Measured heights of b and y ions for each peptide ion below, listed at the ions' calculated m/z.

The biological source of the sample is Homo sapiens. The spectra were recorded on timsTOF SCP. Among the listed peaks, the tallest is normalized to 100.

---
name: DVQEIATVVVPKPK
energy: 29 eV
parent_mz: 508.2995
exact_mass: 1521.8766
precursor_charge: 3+
Mz: [244.166, 343.161, 372.261, 383.763, 469.313, 472.204, 568.382, 585.288, 590.869, 654.898, 656.325, 667.450, 757.373, 766.519, 867.566, 938.603, 1051.687]
y: [26.00, 54.93, 56.40, 33.33, 100.00, 29.30, 41.38, 35.16, 26.00, 28.93, 32.96, 38.09, 42.48, 37.35, 30.76, 34.79, 34.79]
annotation: ["y2", "b3", "y3", "y7^2", "y4", "b4", "y5", "b5", "y11^2", "y12^2", "b6", "y6", "b7", "y7", "y8", "y9", "y10"]

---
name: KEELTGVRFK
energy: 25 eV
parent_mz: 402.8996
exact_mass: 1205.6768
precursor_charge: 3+
Mz: [294.181, 303.690, 354.214, 387.187, 450.282, 475.277, 500.271, 530.793, 539.798, 549.351, 606.372, 658.341, 707.420, 820.504]
y: [50.29, 71.34, 59.08, 45.02, 38.01, 84.81, 53.22, 80.71, 53.22, 7.02, 64.31, 31.01, 100.00, 21.06]
annotation: ["y2", "y5^2", "y6^2", "b3", "y3", "y8^2", "b4", "b9^2", "y9^2", "y4", "y5", "b6", "y6", "y7"]

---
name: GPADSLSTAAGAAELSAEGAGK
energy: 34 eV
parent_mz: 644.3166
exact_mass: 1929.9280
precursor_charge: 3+
Mz: [332.193, 341.146, 461.235, 530.767, 532.273, 619.305, 732.389, 752.386, 800.378, 861.431, 871.416, 1060.527]
y: [100.00, 81.30, 58.54, 53.66, 77.25, 63.43, 72.36, 46.34, 67.48, 74.80, 39.01, 20.32]
annotation: ["y4", "b4", "y5", "y12^2", "y6", "y7", "y8", "y17^2", "b9", "y9", "b10", "y12"]

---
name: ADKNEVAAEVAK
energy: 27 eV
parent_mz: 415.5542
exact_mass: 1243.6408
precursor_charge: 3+
Mz: [218.150, 315.166, 317.218, 344.205, 364.682, 400.201, 429.209, 446.261, 517.298, 529.796, 558.252, 587.309, 588.335, 657.320, 687.404, 728.357, 816.446, 930.489]
y: [3.63, 56.05, 58.06, 16.53, 54.83, 27.03, 69.78, 58.89, 34.28, 62.89, 98.78, 46.36, 100.00, 29.83, 32.67, 41.94, 30.64, 27.42]
annotation: ["y2", "b3", "y3", "y7^2", "b7^2", "b8^2", "b4", "y4", "y5", "y10^2", "b5", "y11^2", "y6", "b6", "y7", "b7", "y8", "y9"]

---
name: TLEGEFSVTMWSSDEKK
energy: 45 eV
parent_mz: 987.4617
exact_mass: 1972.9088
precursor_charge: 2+
Mz: [344.182, 401.203, 404.250, 530.246, 606.309, 677.314, 693.341, 764.346, 863.415, 879.421, 1010.461]
y: [62.26, 37.74, 64.79, 15.10, 63.53, 100.00, 47.80, 54.74, 62.26, 54.10, 50.29]
annotation: ["b3", "b4", "y3", "b5", "y5", "b6", "y6", "b7", "b8", "y7", "y8"]

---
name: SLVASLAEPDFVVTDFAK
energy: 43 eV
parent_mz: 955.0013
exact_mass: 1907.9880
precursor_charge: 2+
Mz: [300.192, 365.218, 371.229, 458.261, 480.245, 571.345, 581.293, 642.382, 680.361, 771.425, 779.430, 1041.525, 1138.578, 1267.620, 1338.658, 1451.742]
y: [81.74, 84.96, 76.37, 100.00, 63.43, 39.26, 41.94, 75.83, 34.40, 47.31, 40.87, 31.18, 4.84, 36.55, 35.47, 24.19]
annotation: ["b3", "y3", "b4", "b5", "y4", "b6", "y5", "b7", "y6", "b8", "y7", "y9", "y10", "y11", "y12", "y13"]

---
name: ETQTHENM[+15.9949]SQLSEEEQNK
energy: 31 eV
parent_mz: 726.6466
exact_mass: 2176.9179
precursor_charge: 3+
Mz: [231.098, 261.156, 432.191, 488.733, 494.195, 518.257, 537.711, 552.762, 597.263, 601.741, 647.299, 658.283, 701.799, 726.305, 776.342, 830.841, 840.348, 863.374, 959.392, 974.421, 976.458, 987.384, 1104.517, 1202.474]
y: [46.53, 68.75, 100.00, 90.28, 88.87, 60.40, 97.90, 40.28, 15.97, 66.65, 83.35, 83.35, 73.63, 59.72, 67.38, 59.03, 29.17, 36.82, 59.72, 81.93, 36.11, 22.91, 29.86, 31.93]
annotation: ["b2", "y2", "y7^2", "y8^2", "b8^2", "y4", "b9^2", "y9^2", "b5", "b10^2", "y5", "b11^2", "b12^2", "b6", "y6", "b14^2", "b7", "y7", "b16^2", "y16^2", "y8", "b8", "y9", "b10"]

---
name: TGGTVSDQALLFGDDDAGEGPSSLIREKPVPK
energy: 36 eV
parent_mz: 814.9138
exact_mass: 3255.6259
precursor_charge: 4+
Mz: [244.166, 317.146, 440.287, 503.246, 618.273, 627.382, 675.909, 697.424, 704.420, 746.332, 768.941, 797.452, 817.369, 832.970, 853.525, 890.484, 930.453, 947.997, 1005.511, 1034.021, 1043.537, 1107.556, 1164.098, 1350.810]
y: [35.01, 24.23, 17.31, 45.00, 33.08, 39.23, 80.76, 38.84, 32.30, 31.54, 25.78, 100.00, 18.85, 63.87, 11.92, 33.08, 27.32, 42.70, 56.93, 47.31, 6.92, 39.62, 32.30, 24.23]
annotation: ["y2", "b4", "y4", "b6", "b7", "y11^2", "y12^2", "y6", "y13^2", "b8", "y14^2", "y15^2", "b9", "y16^2", "y7", "y17^2", "b10", "y18^2", "y19^2", "y20^2", "b11", "y21^2", "y22^2", "y12"]

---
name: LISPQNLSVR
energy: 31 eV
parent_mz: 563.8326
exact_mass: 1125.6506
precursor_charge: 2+
Mz: [227.175, 361.219, 474.303, 588.346, 716.405, 813.458, 900.490]
y: [100.00, 9.65, 66.65, 50.88, 61.43, 100.00, 57.03]
annotation: ["b2", "y3", "y4", "y5", "y6", "y7", "y8"]

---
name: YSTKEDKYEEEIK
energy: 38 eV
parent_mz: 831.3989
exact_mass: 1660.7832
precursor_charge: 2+
Mz: [260.197, 389.239, 609.288, 647.325, 724.315, 810.388, 852.410, 938.483, 1015.473, 1053.510, 1144.516, 1182.552]
y: [58.84, 98.05, 84.33, 32.35, 18.63, 51.95, 80.37, 29.42, 100.00, 20.59, 44.12, 52.93]
annotation: ["y2", "y3", "b5", "y5", "b6", "y6", "b7", "y7", "b8", "y8", "b9", "y9"]

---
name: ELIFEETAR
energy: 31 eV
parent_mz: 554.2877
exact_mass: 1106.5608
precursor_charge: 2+
Mz: [347.204, 476.246, 503.286, 605.289, 752.357, 865.441]
y: [71.09, 61.47, 100.00, 71.09, 62.94, 68.16]
annotation: ["y3", "y4", "b4", "y5", "y6", "y7"]

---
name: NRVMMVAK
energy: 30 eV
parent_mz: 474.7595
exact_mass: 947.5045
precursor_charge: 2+
Mz: [218.150, 271.151, 317.218, 370.220, 501.260, 579.299, 632.301, 678.368, 731.369, 802.406]
y: [35.01, 21.45, 31.23, 52.69, 68.75, 24.29, 100.00, 16.41, 54.59, 59.96]
annotation: ["y2", "b2", "y3", "b3", "b4", "y5", "b5", "y6", "b6", "b7"]

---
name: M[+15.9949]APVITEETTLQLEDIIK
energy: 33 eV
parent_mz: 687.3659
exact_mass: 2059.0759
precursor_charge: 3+
Mz: [617.350, 730.435, 758.375, 858.493, 971.577]
y: [100.00, 43.43, 90.92, 81.84, 73.73]
annotation: ["y5", "y6", "b7", "y7", "y8"]